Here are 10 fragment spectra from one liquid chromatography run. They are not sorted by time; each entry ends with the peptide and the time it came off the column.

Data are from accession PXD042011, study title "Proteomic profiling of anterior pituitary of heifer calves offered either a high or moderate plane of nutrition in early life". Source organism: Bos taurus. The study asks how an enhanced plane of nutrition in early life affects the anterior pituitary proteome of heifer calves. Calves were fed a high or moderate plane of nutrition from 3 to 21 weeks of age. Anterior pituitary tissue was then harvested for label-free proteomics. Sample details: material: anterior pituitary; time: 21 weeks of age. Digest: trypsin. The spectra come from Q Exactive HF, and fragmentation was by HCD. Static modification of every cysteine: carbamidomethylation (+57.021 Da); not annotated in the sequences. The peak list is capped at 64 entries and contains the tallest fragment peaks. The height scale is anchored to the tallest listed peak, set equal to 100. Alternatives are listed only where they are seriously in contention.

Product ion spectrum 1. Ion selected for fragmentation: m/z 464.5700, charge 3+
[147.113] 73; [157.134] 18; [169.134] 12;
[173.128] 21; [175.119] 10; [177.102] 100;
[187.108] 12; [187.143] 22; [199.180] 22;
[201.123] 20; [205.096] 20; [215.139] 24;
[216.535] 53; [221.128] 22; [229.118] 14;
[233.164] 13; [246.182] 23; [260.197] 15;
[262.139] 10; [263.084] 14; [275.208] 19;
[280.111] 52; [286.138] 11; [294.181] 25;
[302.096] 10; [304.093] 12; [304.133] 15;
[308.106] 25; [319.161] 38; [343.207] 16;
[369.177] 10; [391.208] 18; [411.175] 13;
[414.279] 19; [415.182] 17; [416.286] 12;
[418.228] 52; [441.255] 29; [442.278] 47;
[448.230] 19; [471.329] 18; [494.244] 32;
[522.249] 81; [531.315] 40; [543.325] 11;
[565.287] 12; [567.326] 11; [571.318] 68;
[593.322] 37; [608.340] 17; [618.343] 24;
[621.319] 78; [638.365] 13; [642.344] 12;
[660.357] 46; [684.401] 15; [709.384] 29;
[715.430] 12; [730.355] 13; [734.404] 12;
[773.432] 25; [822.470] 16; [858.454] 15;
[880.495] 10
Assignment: SWHSIYSLVGDK, firm
Labelled peaks:
[147.113] 73 "y1"; [157.134] 18 "none"; [169.134] 12 "none";
[173.128] 21 "none"; [175.119] 10 "none"; [177.102] 100 "none";
[187.108] 12 "none"; [187.143] 22 "none"; [199.180] 22 "none";
[201.123] 20 "none"; [205.096] 20 "none"; [215.139] 24 "none";
[216.535] 53 "none"; [221.128] 22 "none"; [229.118] 14 "none";
[233.164] 13 "none"; [246.182] 23 "none"; [260.197] 15 "none";
[262.139] 10 "y2"; [263.084] 14 "none"; [275.208] 19 "none";
[280.111] 52 "none"; [286.138] 11 "none"; [294.181] 25 "none";
[302.096] 10 "none"; [304.093] 12 "none"; [304.133] 15 "none";
[308.106] 25 "none"; [319.161] 38 "y3"; [343.207] 16 "none";
[369.177] 10 "none"; [391.208] 18 "y7++"; [411.175] 13 "b3";
[414.279] 19 "none"; [415.182] 17 "none"; [416.286] 12 "none";
[418.228] 52 "y4"; [441.255] 29 "none"; [442.278] 47 "none";
[448.230] 19 "none"; [471.329] 18 "none"; [494.244] 32 "none";
[522.249] 81 "none"; [531.315] 40 "y5"; [543.325] 11 "none";
[565.287] 12 "none"; [567.326] 11 "none"; [571.318] 68 "none";
[593.322] 37 "none"; [608.340] 17 "none"; [618.343] 24 "y6";
[621.319] 78 "none"; [638.365] 13 "none"; [642.344] 12 "none";
[660.357] 46 "none"; [684.401] 15 "none"; [709.384] 29 "none";
[715.430] 12 "none"; [730.355] 13 "none"; [734.404] 12 "none";
[773.432] 25 "none"; [822.470] 16 "none"; [858.454] 15 "none";
[880.495] 10 "none"
RT: 55.5 min

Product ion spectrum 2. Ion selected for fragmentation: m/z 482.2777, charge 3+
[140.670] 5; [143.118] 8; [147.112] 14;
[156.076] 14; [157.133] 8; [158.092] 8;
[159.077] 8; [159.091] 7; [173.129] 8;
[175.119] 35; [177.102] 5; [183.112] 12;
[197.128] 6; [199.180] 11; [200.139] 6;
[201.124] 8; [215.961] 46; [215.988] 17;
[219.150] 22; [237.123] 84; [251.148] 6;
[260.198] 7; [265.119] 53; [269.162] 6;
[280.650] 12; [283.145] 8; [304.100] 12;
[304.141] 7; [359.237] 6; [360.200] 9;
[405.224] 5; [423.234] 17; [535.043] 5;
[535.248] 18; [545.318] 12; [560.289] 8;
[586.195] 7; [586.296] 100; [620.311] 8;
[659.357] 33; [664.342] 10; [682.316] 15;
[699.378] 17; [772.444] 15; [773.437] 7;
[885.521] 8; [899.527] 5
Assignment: HTAIHLLNWALR, firm
Labelled peaks:
[140.670] 5 "none"; [143.118] 8 "none"; [147.112] 14 "none";
[156.076] 14 "none"; [157.133] 8 "none"; [158.092] 8 "y1-NH3";
[159.077] 8 "none"; [159.091] 7 "Imm-W"; [173.129] 8 "none";
[175.119] 35 "y1"; [177.102] 5 "none"; [183.112] 12 "none";
[197.128] 6 "none"; [199.180] 11 "none"; [200.139] 6 "none";
[201.124] 8 "none"; [215.961] 46 "none"; [215.988] 17 "none";
[219.150] 22 "none"; [237.123] 84 "none"; [251.148] 6 "none";
[260.198] 7 "none"; [265.119] 53 "none"; [269.162] 6 "none";
[280.650] 12 "b5++"; [283.145] 8 "none"; [304.100] 12 "none";
[304.141] 7 "none"; [359.237] 6 "y3"; [360.200] 9 "none";
[405.224] 5 "b4-H2O"; [423.234] 17 "b4"; [535.043] 5 "none";
[535.248] 18 "none"; [545.318] 12 "y4"; [560.289] 8 "b5";
[586.195] 7 "none"; [586.296] 100 "none"; [620.311] 8 "none";
[659.357] 33 "y5"; [664.342] 10 "none"; [682.316] 15 "none";
[699.378] 17 "none"; [772.444] 15 "y6"; [773.437] 7 "none";
[885.521] 8 "y7"; [899.527] 5 "none"
RT: 60.6 min

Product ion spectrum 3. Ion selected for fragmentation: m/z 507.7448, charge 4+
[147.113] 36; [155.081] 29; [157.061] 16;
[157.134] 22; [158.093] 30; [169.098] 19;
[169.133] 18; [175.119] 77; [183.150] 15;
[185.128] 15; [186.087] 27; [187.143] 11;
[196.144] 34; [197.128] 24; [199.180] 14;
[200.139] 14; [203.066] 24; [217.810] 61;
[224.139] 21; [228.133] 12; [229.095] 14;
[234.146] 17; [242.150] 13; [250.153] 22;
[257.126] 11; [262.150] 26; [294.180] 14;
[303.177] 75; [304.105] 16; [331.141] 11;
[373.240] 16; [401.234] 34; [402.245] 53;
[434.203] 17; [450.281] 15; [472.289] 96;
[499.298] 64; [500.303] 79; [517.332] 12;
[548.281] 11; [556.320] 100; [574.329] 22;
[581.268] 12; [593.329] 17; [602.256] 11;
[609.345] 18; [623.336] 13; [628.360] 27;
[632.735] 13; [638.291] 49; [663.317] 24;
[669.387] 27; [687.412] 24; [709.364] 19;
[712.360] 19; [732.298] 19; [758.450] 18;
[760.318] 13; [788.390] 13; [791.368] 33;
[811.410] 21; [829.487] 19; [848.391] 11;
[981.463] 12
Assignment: RMLVQCMQDQEHPSIR, firm
Labelled peaks:
[147.113] 36 "none"; [155.081] 29 "none"; [157.061] 16 "none";
[157.134] 22 "none"; [158.093] 30 "y1-NH3"; [169.098] 19 "none";
[169.133] 18 "none"; [175.119] 77 "y1"; [183.150] 15 "none";
[185.128] 15 "none"; [186.087] 27 "none"; [187.143] 11 "none";
[196.144] 34 "none"; [197.128] 24 "none"; [199.180] 14 "none";
[200.139] 14 "none"; [203.066] 24 "none"; [217.810] 61 "none";
[224.139] 21 "none"; [228.133] 12 "y4-NH3++"; [229.095] 14 "none";
[234.146] 17 "none"; [242.150] 13 "none"; [250.153] 22 "none";
[257.126] 11 "none"; [262.150] 26 "none"; [294.180] 14 "none";
[303.177] 75 "none"; [304.105] 16 "none"; [331.141] 11 "none";
[373.240] 16 "a3"; [401.234] 34 "b3"; [402.245] 53 "none";
[434.203] 17 "none"; [450.281] 15 "none"; [472.289] 96 "y4";
[499.298] 64 "none"; [500.303] 79 "b4"; [517.332] 12 "none";
[548.281] 11 "none"; [556.320] 100 "none"; [574.329] 22 "none";
[581.268] 12 "none"; [593.329] 17 "none"; [602.256] 11 "none";
[609.345] 18 "y5"; [623.336] 13 "none"; [628.360] 27 "b5";
[632.735] 13 "none"; [638.291] 49 "none"; [663.317] 24 "none";
[669.387] 27 "none"; [687.412] 24 "none"; [709.364] 19 "none";
[712.360] 19 "none"; [732.298] 19 "none"; [758.450] 18 "none";
[760.318] 13 "none"; [788.390] 13 "b6"; [791.368] 33 "none";
[811.410] 21 "none"; [829.487] 19 "none"; [848.391] 11 "none";
[981.463] 12 "y8"
RT: 30.0 min

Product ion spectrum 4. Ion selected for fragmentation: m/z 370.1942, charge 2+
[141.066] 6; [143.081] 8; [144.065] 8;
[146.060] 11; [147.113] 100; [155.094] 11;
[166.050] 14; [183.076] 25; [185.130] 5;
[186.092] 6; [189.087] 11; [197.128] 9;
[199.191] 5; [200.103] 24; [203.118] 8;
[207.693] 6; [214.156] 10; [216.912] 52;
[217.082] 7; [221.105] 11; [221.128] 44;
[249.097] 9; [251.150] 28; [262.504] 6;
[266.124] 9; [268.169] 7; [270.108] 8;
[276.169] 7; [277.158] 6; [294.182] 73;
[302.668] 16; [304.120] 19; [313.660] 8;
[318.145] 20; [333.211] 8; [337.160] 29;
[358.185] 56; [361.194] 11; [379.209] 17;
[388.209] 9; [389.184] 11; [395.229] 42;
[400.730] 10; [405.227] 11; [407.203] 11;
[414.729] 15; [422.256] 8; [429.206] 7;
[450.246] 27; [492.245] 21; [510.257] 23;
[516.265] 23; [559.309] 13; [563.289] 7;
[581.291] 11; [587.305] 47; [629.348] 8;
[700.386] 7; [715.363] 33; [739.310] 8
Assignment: MLGSGFK, good
Labelled peaks:
[141.066] 6 "none"; [143.081] 8 "none"; [144.065] 8 "none";
[146.060] 11 "none"; [147.113] 100 "y1"; [155.094] 11 "none";
[166.050] 14 "none"; [183.076] 25 "none"; [185.130] 5 "none";
[186.092] 6 "none"; [189.087] 11 "none"; [197.128] 9 "none";
[199.191] 5 "none"; [200.103] 24 "none"; [203.118] 8 "none";
[207.693] 6 "none"; [214.156] 10 "none"; [216.912] 52 "none";
[217.082] 7 "none"; [221.105] 11 "none"; [221.128] 44 "none";
[249.097] 9 "none"; [251.150] 28 "none"; [262.504] 6 "none";
[266.124] 9 "none"; [268.169] 7 "none"; [270.108] 8 "none";
[276.169] 7 "y2-H2O"; [277.158] 6 "y2-NH3"; [294.182] 73 "y2";
[302.668] 16 "none"; [304.120] 19 "none"; [313.660] 8 "none";
[318.145] 20 "none"; [333.211] 8 "none"; [337.160] 29 "none";
[358.185] 56 "none"; [361.194] 11 "p-H2O++"; [379.209] 17 "none";
[388.209] 9 "none"; [389.184] 11 "b4"; [395.229] 42 "none";
[400.730] 10 "none"; [405.227] 11 "none"; [407.203] 11 "none";
[414.729] 15 "none"; [422.256] 8 "none"; [429.206] 7 "none";
[450.246] 27 "none"; [492.245] 21 "none"; [510.257] 23 "none";
[516.265] 23 "none"; [559.309] 13 "none"; [563.289] 7 "none";
[581.291] 11 "none"; [587.305] 47 "none"; [629.348] 8 "none";
[700.386] 7 "none"; [715.363] 33 "none"; [739.310] 8 "none"
RT: 19.0 min

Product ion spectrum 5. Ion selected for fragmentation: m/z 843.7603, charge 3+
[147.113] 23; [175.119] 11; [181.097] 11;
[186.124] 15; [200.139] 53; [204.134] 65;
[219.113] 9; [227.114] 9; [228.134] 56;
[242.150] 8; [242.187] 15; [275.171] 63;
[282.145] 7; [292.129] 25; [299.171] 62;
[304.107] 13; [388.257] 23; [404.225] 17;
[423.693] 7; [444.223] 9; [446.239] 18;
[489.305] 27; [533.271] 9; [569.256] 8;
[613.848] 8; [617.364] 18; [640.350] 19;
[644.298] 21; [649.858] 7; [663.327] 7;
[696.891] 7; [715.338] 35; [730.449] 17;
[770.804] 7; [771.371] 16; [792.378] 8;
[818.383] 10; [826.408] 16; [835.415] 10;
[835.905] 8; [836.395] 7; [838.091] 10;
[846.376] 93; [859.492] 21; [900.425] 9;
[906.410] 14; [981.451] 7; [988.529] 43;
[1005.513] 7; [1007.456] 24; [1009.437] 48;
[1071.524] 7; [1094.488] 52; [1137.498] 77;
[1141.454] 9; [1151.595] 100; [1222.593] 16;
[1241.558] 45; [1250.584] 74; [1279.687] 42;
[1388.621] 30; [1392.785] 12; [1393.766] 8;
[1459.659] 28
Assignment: SRAEAEAMYQIKYEELQTLAGK, firm
Labelled peaks:
[147.113] 23 "y1"; [175.119] 11 "none"; [181.097] 11 "none";
[186.124] 15 "y2-H2O"; [200.139] 53 "none"; [204.134] 65 "y2";
[219.113] 9 "none"; [227.114] 9 "b2-NH3"; [228.134] 56 "none";
[242.150] 8 "QI internal"; [242.187] 15 "IK internal"; [275.171] 63 "y3";
[282.145] 7 "none"; [292.129] 25 "YQ internal"; [299.171] 62 "none";
[304.107] 13 "none"; [388.257] 23 "y4"; [404.225] 17 "none";
[423.693] 7 "b8++"; [444.223] 9 "b4"; [446.239] 18 "none";
[489.305] 27 "y5"; [533.271] 9 "none"; [569.256] 8 "b10++";
[613.848] 8 "none"; [617.364] 18 "y6"; [640.350] 19 "y11++";
[644.298] 21 "b6"; [649.858] 7 "none"; [663.327] 7 "none";
[696.891] 7 "y12++"; [715.338] 35 "b7"; [730.449] 17 "y7";
[770.804] 7 "none"; [771.371] 16 "b13++"; [792.378] 8 "none";
[818.383] 10 "a8"; [826.408] 16 "none"; [835.415] 10 "none";
[835.905] 8 "b14++"; [836.395] 7 "none"; [838.091] 10 "p-NH3+++";
[846.376] 93 "b8"; [859.492] 21 "y8"; [900.425] 9 "b15++";
[906.410] 14 "none"; [981.451] 7 "a9"; [988.529] 43 "y9";
[1005.513] 7 "none"; [1007.456] 24 "none"; [1009.437] 48 "b9";
[1071.524] 7 "b18++"; [1094.488] 52 "none"; [1137.498] 77 "b10";
[1141.454] 9 "none"; [1151.595] 100 "y10"; [1222.593] 16 "a11";
[1241.558] 45 "none"; [1250.584] 74 "b11"; [1279.687] 42 "y11";
[1388.621] 30 "none"; [1392.785] 12 "y12"; [1393.766] 8 "none";
[1459.659] 28 "none"
Likely co-fragmented peptide: NIAFFSTNCVEGTAR [z=2] - y1 175.119, b2 228.134, b3 299.171, y4 404.225, b4 446.239, y5 533.271, y8 906.410, y9 1007.456, y10 1094.488, y11 1241.558, y12 1388.621, y13 1459.659
RT: 60.5 min

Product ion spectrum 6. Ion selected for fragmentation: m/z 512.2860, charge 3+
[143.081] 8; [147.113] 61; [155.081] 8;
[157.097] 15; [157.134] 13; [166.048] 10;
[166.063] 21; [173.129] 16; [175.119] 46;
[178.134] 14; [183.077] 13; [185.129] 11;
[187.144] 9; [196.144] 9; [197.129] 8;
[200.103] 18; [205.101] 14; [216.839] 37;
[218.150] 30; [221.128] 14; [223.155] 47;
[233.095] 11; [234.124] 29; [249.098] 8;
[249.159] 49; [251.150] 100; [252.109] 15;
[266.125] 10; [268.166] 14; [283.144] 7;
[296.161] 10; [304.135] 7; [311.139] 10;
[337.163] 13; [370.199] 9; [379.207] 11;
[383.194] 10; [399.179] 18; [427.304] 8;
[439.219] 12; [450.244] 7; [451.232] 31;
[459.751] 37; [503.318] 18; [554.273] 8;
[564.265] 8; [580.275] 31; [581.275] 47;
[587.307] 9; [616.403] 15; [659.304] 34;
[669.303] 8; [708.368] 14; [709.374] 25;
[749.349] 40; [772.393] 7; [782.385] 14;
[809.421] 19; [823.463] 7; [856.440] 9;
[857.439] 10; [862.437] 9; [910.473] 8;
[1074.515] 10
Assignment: LHTMALDHITAIAK, firm
Labelled peaks:
[143.081] 8 "none"; [147.113] 61 "y1"; [155.081] 8 "none";
[157.097] 15 "none"; [157.134] 13 "none"; [166.048] 10 "none";
[166.063] 21 "none"; [173.129] 16 "none"; [175.119] 46 "none";
[178.134] 14 "none"; [183.077] 13 "none"; [185.129] 11 "none";
[187.144] 9 "none"; [196.144] 9 "none"; [197.129] 8 "none";
[200.103] 18 "none"; [205.101] 14 "none"; [216.839] 37 "none";
[218.150] 30 "y2"; [221.128] 14 "none"; [223.155] 47 "a2";
[233.095] 11 "none"; [234.124] 29 "none"; [249.098] 8 "none";
[249.159] 49 "none"; [251.150] 100 "b2"; [252.109] 15 "none";
[266.125] 10 "none"; [268.166] 14 "none"; [283.144] 7 "none";
[296.161] 10 "none"; [304.135] 7 "none"; [311.139] 10 "none";
[337.163] 13 "none"; [370.199] 9 "none"; [379.207] 11 "none";
[383.194] 10 "none"; [399.179] 18 "none"; [427.304] 8 "none";
[439.219] 12 "none"; [450.244] 7 "none"; [451.232] 31 "none";
[459.751] 37 "none"; [503.318] 18 "y5"; [554.273] 8 "b5";
[564.265] 8 "none"; [580.275] 31 "none"; [581.275] 47 "none";
[587.307] 9 "none"; [616.403] 15 "y6"; [659.304] 34 "none";
[669.303] 8 "none"; [708.368] 14 "none"; [709.374] 25 "none";
[749.349] 40 "none"; [772.393] 7 "none"; [782.385] 14 "b7";
[809.421] 19 "none"; [823.463] 7 "none"; [856.440] 9 "none";
[857.439] 10 "none"; [862.437] 9 "none"; [910.473] 8 "none";
[1074.515] 10 "none"
Likely co-fragmented peptide: AQHLHQLAADTFKEFER [z=4] - y1 175.119, b2 200.103, b3 337.163, b4 450.244, y3 451.232, y4 580.275, b5 587.307, y5 708.368
RT: 44.0 min

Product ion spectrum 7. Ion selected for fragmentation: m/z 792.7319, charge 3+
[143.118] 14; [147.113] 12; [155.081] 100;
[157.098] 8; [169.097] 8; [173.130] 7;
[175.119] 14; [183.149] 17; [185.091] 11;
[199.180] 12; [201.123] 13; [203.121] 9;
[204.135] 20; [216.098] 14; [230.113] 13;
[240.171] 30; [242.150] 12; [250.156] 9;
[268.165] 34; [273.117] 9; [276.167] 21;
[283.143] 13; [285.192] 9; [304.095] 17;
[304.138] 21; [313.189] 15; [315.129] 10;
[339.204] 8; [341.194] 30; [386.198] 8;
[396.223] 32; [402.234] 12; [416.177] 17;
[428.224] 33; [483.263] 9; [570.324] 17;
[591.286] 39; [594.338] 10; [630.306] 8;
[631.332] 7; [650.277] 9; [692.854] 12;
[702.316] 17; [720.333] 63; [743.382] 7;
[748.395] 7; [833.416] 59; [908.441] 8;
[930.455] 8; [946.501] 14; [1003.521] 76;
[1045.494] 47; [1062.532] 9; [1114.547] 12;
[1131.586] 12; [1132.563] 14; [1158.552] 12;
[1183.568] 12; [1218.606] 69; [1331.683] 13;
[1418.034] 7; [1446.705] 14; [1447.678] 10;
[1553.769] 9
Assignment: GPIQSFTQADISQGLIEYSHGK, firm
Labelled peaks:
[143.118] 14 "none"; [147.113] 12 "y1"; [155.081] 100 "b2";
[157.098] 8 "none"; [169.097] 8 "none"; [173.130] 7 "IS-CO internal";
[175.119] 14 "none"; [183.149] 17 "none"; [185.091] 11 "none";
[199.180] 12 "none"; [201.123] 13 "IS internal"; [203.121] 9 "none";
[204.135] 20 "y2"; [216.098] 14 "QS internal"; [230.113] 13 "TQ internal";
[240.171] 30 "a3"; [242.150] 12 "IQ internal"; [250.156] 9 "b3-H2O";
[268.165] 34 "b3"; [273.117] 9 "SQG internal"; [276.167] 21 "none";
[283.143] 13 "none"; [285.192] 9 "none"; [304.095] 17 "none";
[304.138] 21 "none"; [313.189] 15 "none"; [315.129] 10 "QAD internal";
[339.204] 8 "PIQ internal"; [341.194] 30 "y3"; [386.198] 8 "none";
[396.223] 32 "b4"; [402.234] 12 "none"; [416.177] 17 "TQAD internal";
[428.224] 33 "y4"; [483.263] 9 "b5"; [570.324] 17 "none";
[591.286] 39 "y5"; [594.338] 10 "none"; [630.306] 8 "none";
[631.332] 7 "none"; [650.277] 9 "none"; [692.854] 12 "none";
[702.316] 17 "y6-H2O"; [720.333] 63 "y6"; [743.382] 7 "none";
[748.395] 7 "none"; [833.416] 59 "y7"; [908.441] 8 "none";
[930.455] 8 "b9"; [946.501] 14 "y8"; [1003.521] 76 "y9";
[1045.494] 47 "b10"; [1062.532] 9 "none"; [1114.547] 12 "y10-NH3";
[1131.586] 12 "y10"; [1132.563] 14 "none"; [1158.552] 12 "none";
[1183.568] 12 "none"; [1218.606] 69 "y11"; [1331.683] 13 "y12";
[1418.034] 7 "none"; [1446.705] 14 "y13"; [1447.678] 10 "none";
[1553.769] 9 "none"
RT: 72.0 min

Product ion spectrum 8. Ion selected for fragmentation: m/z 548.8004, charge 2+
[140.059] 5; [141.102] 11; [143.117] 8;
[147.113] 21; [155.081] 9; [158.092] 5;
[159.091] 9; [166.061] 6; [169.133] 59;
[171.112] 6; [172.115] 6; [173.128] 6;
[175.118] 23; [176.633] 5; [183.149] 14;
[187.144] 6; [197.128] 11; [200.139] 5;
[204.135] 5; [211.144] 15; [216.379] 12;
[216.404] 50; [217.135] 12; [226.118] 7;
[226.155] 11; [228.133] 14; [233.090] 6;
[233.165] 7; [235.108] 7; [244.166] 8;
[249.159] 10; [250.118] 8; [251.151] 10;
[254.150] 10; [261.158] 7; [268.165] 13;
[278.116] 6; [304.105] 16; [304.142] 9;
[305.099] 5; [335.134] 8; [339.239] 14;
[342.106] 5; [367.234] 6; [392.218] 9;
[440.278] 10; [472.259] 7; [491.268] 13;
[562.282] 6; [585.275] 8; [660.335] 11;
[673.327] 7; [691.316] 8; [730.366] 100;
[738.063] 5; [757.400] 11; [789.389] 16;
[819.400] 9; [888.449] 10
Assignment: LGPVPAGLCGR, firm
Labelled peaks:
[140.059] 5 "none"; [141.102] 11 "none"; [143.117] 8 "a2";
[147.113] 21 "none"; [155.081] 9 "none"; [158.092] 5 "y1-NH3";
[159.091] 9 "none"; [166.061] 6 "none"; [169.133] 59 "none";
[171.112] 6 "b2"; [172.115] 6 "none"; [173.128] 6 "none";
[175.118] 23 "y1"; [176.633] 5 "none"; [183.149] 14 "none";
[187.144] 6 "none"; [197.128] 11 "none"; [200.139] 5 "none";
[204.135] 5 "none"; [211.144] 15 "none"; [216.379] 12 "none";
[216.404] 50 "none"; [217.135] 12 "none"; [226.118] 7 "PAG internal";
[226.155] 11 "none"; [228.133] 14 "none"; [233.090] 6 "none";
[233.165] 7 "none"; [235.108] 7 "none"; [244.166] 8 "none";
[249.159] 10 "none"; [250.118] 8 "none"; [251.151] 10 "none";
[254.150] 10 "GPV internal"; [261.158] 7 "none"; [268.165] 13 "b3";
[278.116] 6 "none"; [304.105] 16 "none"; [304.142] 9 "none";
[305.099] 5 "none"; [335.134] 8 "none"; [339.239] 14 "a4";
[342.106] 5 "none"; [367.234] 6 "b4"; [392.218] 9 "none";
[440.278] 10 "none"; [472.259] 7 "none"; [491.268] 13 "none";
[562.282] 6 "y5"; [585.275] 8 "none"; [660.335] 11 "none";
[673.327] 7 "none"; [691.316] 8 "none"; [730.366] 100 "y7";
[738.063] 5 "none"; [757.400] 11 "none"; [789.389] 16 "none";
[819.400] 9 "none"; [888.449] 10 "none"
RT: 40.3 min

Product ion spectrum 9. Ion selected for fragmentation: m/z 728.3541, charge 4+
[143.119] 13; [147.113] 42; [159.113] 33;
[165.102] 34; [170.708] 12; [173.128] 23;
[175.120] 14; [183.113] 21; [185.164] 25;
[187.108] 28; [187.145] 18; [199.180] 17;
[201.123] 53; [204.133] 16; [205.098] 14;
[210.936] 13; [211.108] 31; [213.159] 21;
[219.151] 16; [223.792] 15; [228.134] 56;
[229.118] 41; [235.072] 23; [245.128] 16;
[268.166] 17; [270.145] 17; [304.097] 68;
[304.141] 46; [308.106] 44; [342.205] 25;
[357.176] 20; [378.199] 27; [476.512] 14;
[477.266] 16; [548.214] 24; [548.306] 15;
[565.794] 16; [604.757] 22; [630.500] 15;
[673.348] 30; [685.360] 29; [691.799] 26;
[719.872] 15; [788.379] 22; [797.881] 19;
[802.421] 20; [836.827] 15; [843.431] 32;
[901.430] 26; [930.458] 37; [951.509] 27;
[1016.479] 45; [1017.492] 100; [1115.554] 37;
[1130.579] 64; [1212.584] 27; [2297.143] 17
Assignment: FCKYEHDDIVSTVSVLSSGTHAVSGSK, firm
Labelled peaks:
[143.119] 13 "none"; [147.113] 42 "y1"; [159.113] 33 "none";
[165.102] 34 "none"; [170.708] 12 "none"; [173.128] 23 "none";
[175.120] 14 "none"; [183.113] 21 "none"; [185.164] 25 "none";
[187.108] 28 "none"; [187.145] 18 "none"; [199.180] 17 "none";
[201.123] 53 "none"; [204.133] 16 "none"; [205.098] 14 "none";
[210.936] 13 "none"; [211.108] 31 "none"; [213.159] 21 "none";
[219.151] 16 "none"; [223.792] 15 "none"; [228.134] 56 "none";
[229.118] 41 "none"; [235.072] 23 "none"; [245.128] 16 "none";
[268.166] 17 "none"; [270.145] 17 "none"; [304.097] 68 "none";
[304.141] 46 "none"; [308.106] 44 "b2"; [342.205] 25 "none";
[357.176] 20 "none"; [378.199] 27 "y4"; [476.512] 14 "none";
[477.266] 16 "y5"; [548.214] 24 "b8++"; [548.306] 15 "y6";
[565.794] 16 "y12++"; [604.757] 22 "b9++"; [630.500] 15 "none";
[673.348] 30 "none"; [685.360] 29 "y7"; [691.799] 26 "none";
[719.872] 15 "none"; [788.379] 22 "b21+++"; [797.881] 19 "none";
[802.421] 20 "y17++"; [836.827] 15 "none"; [843.431] 32 "y9";
[901.430] 26 "none"; [930.458] 37 "y10"; [951.509] 27 "none";
[1016.479] 45 "none"; [1017.492] 100 "y11"; [1115.554] 37 "none";
[1130.579] 64 "y12"; [1212.584] 27 "none"; [2297.143] 17 "none"
RT: 55.1 min

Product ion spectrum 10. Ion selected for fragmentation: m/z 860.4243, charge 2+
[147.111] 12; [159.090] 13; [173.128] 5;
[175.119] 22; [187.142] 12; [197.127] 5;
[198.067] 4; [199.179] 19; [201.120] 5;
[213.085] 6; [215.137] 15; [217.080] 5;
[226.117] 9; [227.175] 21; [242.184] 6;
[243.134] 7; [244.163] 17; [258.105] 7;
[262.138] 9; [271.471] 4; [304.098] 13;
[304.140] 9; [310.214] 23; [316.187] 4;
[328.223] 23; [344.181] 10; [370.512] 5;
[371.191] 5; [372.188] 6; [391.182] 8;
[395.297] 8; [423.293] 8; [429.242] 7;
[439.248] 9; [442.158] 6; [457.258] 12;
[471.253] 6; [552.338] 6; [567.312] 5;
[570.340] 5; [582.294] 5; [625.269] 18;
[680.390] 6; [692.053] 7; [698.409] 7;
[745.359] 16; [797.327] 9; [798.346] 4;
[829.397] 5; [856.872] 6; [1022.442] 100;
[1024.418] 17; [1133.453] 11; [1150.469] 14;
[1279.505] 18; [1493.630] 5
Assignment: LLTLEQPQGDSMMTR, firm
Labelled peaks:
[147.111] 12 "none"; [159.090] 13 "none"; [173.128] 5 "none";
[175.119] 22 "y1"; [187.142] 12 "none"; [197.127] 5 "LT-H2O internal";
[198.067] 4 "none"; [199.179] 19 "a2"; [201.120] 5 "none";
[213.085] 6 "none"; [215.137] 15 "LT internal"; [217.080] 5 "none";
[226.117] 9 "QP internal"; [227.175] 21 "b2"; [242.184] 6 "none";
[243.134] 7 "LE internal"; [244.163] 17 "none"; [258.105] 7 "none";
[262.138] 9 "none"; [271.471] 4 "none"; [304.098] 13 "none";
[304.140] 9 "none"; [310.214] 23 "b3-H2O"; [316.187] 4 "none";
[328.223] 23 "b3"; [344.181] 10 "TLE internal"; [370.512] 5 "none";
[371.191] 5 "LEQ internal"; [372.188] 6 "none"; [391.182] 8 "none";
[395.297] 8 "none"; [423.293] 8 "b4-H2O"; [429.242] 7 "none";
[439.248] 9 "none"; [442.158] 6 "none"; [457.258] 12 "none";
[471.253] 6 "none"; [552.338] 6 "b5-H2O"; [567.312] 5 "none";
[570.340] 5 "none"; [582.294] 5 "none"; [625.269] 18 "none";
[680.390] 6 "b6-H2O"; [692.053] 7 "none"; [698.409] 7 "b6";
[745.359] 16 "none"; [797.327] 9 "y7"; [798.346] 4 "none";
[829.397] 5 "none"; [856.872] 6 "none"; [1022.442] 100 "y9";
[1024.418] 17 "none"; [1133.453] 11 "none"; [1150.469] 14 "none";
[1279.505] 18 "none"; [1493.630] 5 "none"
RT: 55.4 min